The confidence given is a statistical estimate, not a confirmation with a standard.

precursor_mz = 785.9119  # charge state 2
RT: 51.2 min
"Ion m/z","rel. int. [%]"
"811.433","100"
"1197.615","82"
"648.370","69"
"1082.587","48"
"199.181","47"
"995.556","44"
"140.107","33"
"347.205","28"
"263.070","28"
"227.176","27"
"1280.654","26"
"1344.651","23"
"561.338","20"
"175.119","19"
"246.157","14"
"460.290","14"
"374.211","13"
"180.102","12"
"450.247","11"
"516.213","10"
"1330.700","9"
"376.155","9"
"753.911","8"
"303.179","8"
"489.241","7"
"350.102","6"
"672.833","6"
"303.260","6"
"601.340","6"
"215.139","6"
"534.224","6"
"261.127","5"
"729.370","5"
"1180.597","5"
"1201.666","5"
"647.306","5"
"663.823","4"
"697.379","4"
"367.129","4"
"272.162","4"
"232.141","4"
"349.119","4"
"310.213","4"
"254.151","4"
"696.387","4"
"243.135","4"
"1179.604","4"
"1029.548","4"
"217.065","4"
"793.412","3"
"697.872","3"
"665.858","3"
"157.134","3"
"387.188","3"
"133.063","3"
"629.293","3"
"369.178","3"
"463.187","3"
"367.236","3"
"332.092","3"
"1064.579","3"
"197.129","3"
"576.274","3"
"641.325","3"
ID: LLM(+15.99)DSK(+56.03)YSTLTAR, probability 0.90
Modifications: oxidation on M3 and propionylation on K6
Matched intensity: 81%
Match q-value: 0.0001
Protein match: LIM and cysteine-rich domains protein 1 (LMCD1, Q9NZU5)
Species: Homo sapiens
Neutral mass: 1569.809 Da
Residues whose order the peaks leave open: none
Interpreted peaks:
175.119 y(1)
197.129 TL-H2O internal
199.181 a(2)
215.139 TL internal
227.176 b(2)
246.157 y(2)
254.151 SK(+56.03)-H2O internal
261.127 LM(+15.99) internal
263.070 M(+15.99)D internal
272.162 SK(+56.03) internal
310.213 b(3)-CH4SO
332.092 M(+15.99)DS-H2O internal
347.205 y(3)
350.102 M(+15.99)DS internal
369.178 DSK(+56.03)-H2O internal
374.211 b(3)
376.155 LM(+15.99)D internal
387.188 DSK(+56.03) internal
460.290 y(4)
463.187 LM(+15.99)DS internal
489.241 b(4)
534.224 M(+15.99)DSK(+56.03) internal
561.338 y(5)
576.274 b(5)
648.370 y(6)
663.823 y(11)-H2O++
672.833 y(11)++
729.370 y(12)++
753.911 precursor-CH4SO++
811.433 y(7)
995.556 y(8)
1064.579 y(9)-H2O
1082.587 y(9)
1179.604 y(10)-H2O
1180.597 y(10)-NH3
1197.615 y(10)
1280.654 y(11)-CH4SO
1344.651 y(11)

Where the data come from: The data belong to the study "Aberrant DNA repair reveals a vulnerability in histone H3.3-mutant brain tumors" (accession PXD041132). Taxonomy: Homo sapiens. The sample: strain: U2OS; material: cells (histone gel bands from total extract). Proteins were cut into peptides with trypsin. Measured on Q Exactive HF (HCD).